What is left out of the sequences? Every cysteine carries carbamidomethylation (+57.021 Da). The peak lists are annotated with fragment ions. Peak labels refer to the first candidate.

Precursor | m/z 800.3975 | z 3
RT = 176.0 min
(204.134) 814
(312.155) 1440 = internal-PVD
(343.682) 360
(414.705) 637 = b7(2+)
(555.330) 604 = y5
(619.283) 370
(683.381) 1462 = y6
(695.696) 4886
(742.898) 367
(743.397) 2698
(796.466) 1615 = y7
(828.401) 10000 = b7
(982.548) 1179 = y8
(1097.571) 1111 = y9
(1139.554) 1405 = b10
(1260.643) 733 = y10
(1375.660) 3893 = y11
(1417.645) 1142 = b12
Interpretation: RPIDMTNPVDYDWLQSHIAK
Confidence: 90%
Calculated monoisotopic mass: 2398.1740 Da
Cleavages seen: 8 of 19
Source protein: Uncharacterized protein (PP_5488, A0A140FW42)
Location: 197-216
Residues the ladder does not order: R1-N7, P8-V9, S16-K20

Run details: The sample under study is from Pseudomonas putida KT2440. Recorded for this sample: strain: PaW85 (KT2440 isogenic); material: whole cells; genotype: wild type; medium: M9 glucose + casamino acids; time: mid-log phase. The protease used was trypsin. What were the spectra measured on? LTQ Orbitrap XL.